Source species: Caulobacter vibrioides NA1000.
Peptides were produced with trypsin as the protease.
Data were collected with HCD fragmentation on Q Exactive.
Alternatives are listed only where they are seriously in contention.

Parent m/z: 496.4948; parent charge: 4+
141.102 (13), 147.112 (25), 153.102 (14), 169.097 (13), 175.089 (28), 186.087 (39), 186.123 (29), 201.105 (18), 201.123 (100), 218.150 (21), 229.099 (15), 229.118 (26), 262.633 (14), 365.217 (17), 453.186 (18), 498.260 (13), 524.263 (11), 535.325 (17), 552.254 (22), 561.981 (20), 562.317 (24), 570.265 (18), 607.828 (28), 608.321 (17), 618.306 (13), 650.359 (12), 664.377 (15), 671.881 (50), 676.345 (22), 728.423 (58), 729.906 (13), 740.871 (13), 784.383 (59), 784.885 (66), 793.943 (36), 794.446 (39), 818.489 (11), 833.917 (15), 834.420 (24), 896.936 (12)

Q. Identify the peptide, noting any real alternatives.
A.
1) MANVSEHFRDGGFGLFAK 0.99

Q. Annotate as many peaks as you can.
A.
147.112 → y1
175.089 → a2
201.123 → y2-NH3
218.150 → y2
365.217 → y3
535.325 → y5
607.828 → y11++
676.345 → y12++
740.871 → y13++
784.383 → y14++
784.885 → y14++ iso1
833.917 → y15++
834.420 → y15++ iso1

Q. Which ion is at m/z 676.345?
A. The peak at m/z 676.345 is y12++: the last 12 residues (HFRDGGFGLFAK), charge 2+.

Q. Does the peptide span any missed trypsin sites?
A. The sequence shows 1: after R9.